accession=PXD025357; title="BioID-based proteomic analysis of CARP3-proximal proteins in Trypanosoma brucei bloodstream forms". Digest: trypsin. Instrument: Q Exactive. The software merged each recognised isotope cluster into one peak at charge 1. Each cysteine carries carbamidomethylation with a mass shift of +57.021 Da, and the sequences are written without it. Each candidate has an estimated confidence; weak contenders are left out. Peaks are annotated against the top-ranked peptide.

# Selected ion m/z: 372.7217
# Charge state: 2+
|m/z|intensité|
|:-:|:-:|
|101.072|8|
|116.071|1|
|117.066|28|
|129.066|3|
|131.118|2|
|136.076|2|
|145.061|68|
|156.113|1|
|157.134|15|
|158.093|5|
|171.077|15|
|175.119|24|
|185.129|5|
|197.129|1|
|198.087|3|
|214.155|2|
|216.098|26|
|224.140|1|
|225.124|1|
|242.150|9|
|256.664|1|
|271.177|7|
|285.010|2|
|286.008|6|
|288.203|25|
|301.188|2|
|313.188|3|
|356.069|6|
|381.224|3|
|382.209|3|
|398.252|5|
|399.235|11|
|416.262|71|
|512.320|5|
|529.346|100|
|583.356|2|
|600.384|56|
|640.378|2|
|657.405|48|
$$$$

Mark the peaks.
175.119 (y1); 288.203 (y2); 416.262 (y3); 529.346 (y4); 600.384 (y5); 657.405 (y6); 145.061 (b2); 216.098 (b3); 158.093 (y1-NH3); 271.177 (y2-NH3); 398.252 (y3-H2O); 399.235 (y3-NH3); 512.320 (y4-NH3); 256.664 (y4-NH3++); 583.356 (y5-NH3); 640.378 (y6-NH3); 198.087 (b3-H2O); 117.066 (a2); 129.066 (GA internal); 157.134 (AL-CO internal); 185.129 (AL internal); 214.155 (LQ-CO internal); 242.150 (LQ internal); 313.188 (ALQ internal); 101.072 (imm. Q)

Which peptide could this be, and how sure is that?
{"SGALQLR": "95%"}